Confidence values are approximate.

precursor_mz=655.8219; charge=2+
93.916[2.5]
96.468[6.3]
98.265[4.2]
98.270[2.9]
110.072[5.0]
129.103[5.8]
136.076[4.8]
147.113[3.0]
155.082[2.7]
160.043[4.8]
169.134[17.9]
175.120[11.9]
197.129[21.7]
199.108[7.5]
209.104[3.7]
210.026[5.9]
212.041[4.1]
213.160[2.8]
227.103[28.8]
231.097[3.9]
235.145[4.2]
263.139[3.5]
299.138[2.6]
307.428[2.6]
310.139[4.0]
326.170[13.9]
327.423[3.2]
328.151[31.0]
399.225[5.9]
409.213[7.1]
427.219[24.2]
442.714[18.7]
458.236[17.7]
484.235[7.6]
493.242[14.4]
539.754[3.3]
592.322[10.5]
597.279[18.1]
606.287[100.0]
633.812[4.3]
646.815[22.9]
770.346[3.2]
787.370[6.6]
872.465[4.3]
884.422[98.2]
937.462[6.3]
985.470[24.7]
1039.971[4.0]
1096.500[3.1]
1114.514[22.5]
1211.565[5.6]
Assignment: VPETPSNQPGER [99%]
Theoretical neutral mass: 1309.6262 Da | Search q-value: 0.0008 | Precursor neutral mass: 1309.629 Da
Marked peaks:
* 175.120 = y1
* 458.236 = y4
* 787.370 = y7
* 884.422 = y8
* 442.714 = y8 2+
* 985.470 = y9
* 493.242 = y9 2+
* 1114.514 = y10
* 1211.565 = y11
* 606.287 = y11 2+
* 197.129 = b2
* 326.170 = b3
* 427.219 = b4
* 770.346 = y7-NH3
* 484.235 = y9-H2O 2+
* 1096.500 = y10-H2O
* 597.279 = y11-H2O 2+
* 409.213 = b4-H2O
* 169.134 = a2
* 399.225 = a4
* 646.815 = precursor-H2O 2+
* 155.082 = PG internal
* 199.108 = TP internal
* 227.103 = PE internal
* 231.097 = ET internal
* 299.138 = PSN internal
* 310.139 = PET-H2O internal
* 328.151 = PET internal

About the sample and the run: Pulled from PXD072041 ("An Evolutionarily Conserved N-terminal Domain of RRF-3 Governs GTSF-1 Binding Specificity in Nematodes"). The study's record names Caenorhabditis briggsae and Pristionchus pacificus. Sample conditions: material: whole animals (gravid adults); genotype: wild type; treatment: IgG control (rabbit IgG); time: adult; extract: immunoprecipitation. Digestion protease: trypsin. Instrument: Q Exactive Plus, HCD.